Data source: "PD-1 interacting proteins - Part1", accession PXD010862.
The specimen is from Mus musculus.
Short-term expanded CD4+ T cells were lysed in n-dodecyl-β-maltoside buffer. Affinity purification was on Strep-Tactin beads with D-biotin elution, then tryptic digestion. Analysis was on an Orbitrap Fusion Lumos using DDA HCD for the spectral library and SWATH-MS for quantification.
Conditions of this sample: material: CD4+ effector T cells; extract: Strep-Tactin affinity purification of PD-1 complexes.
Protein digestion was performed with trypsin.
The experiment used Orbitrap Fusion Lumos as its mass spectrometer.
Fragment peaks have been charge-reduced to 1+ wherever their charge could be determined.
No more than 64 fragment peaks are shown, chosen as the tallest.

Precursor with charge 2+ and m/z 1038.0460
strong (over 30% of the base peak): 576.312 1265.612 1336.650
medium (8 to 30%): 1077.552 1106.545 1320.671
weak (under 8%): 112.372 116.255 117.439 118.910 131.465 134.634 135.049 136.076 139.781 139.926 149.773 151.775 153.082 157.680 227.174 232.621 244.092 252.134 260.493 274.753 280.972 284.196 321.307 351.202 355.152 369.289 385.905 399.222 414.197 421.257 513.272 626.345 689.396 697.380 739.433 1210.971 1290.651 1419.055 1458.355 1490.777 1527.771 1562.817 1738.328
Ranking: no reliable match